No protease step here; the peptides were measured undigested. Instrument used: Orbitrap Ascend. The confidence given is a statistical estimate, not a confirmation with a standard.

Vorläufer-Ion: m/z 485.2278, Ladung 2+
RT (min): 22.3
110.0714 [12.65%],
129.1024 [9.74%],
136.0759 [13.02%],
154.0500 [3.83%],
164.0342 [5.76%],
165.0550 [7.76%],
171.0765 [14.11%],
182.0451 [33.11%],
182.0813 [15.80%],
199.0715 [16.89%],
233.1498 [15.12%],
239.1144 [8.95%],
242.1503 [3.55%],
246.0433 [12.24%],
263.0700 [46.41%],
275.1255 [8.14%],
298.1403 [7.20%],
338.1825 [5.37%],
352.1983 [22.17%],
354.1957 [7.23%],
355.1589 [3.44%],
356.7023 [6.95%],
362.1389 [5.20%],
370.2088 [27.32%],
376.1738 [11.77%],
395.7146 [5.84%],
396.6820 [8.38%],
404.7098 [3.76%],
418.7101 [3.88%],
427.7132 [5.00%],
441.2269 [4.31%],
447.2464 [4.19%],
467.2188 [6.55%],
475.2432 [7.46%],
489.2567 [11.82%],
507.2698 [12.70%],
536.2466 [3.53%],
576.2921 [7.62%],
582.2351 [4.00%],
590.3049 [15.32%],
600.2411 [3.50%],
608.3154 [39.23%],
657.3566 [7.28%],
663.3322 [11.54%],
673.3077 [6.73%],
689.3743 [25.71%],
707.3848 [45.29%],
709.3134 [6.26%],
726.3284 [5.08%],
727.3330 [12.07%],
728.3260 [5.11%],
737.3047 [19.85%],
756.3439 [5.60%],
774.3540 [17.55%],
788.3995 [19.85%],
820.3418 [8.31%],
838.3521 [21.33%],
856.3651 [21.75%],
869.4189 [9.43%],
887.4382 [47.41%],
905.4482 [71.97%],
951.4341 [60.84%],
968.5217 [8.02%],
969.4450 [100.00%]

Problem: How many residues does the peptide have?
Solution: 8 residues in total.

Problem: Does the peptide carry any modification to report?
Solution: Yes (oxidation on M2).

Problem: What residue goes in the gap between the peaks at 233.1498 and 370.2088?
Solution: Gap 137.0590: histidine (H), residue mass 137.0589.

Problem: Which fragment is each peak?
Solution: [(969.4450, "parent"), (263.0700, "b2"), (707.3848, "y6"), (608.3154, "y5"), (370.2088, "y3"), (689.3743, "y6-18"), (352.1983, "y3-18"), (838.3521, "b7"), (737.3047, "b6"), (774.3540, "b7-64"), (199.0715, "b2-64"), (590.3049, "y5-18"), (233.1498, "y2"), (507.2698, "y4"), (110.0714, "Imm-H"), (489.2567, "y4-18"), (376.1738, "int. THH"), (820.3418, "b7-18"), (475.2432, "int. VTHH"), (354.1957, "y6^2"), (298.1403, "b3-64"), (673.3077, "b6-64"), (709.3134, "a6"), (395.7146, "y7-64^2"), (338.1825, "int. VTH"), (362.1389, "b3"), (427.7132, "y7^2"), (582.2351, "b5-18"), (418.7101, "y7-18^2"), (536.2466, "b5-64"), (600.2411, "b5")]

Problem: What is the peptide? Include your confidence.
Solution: DM[+15.9949]VTHHTL 99%

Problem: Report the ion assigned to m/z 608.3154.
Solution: What appears at m/z 608.3154 is y5, namely the last 5 residues (THHTL), charge 1+.

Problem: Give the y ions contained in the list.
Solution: y2, y3, y4, y5, y6 and y7.

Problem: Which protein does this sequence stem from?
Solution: Sodium/hydrogen exchanger 3 (SLC9A3, P48764), residues 613 to 620.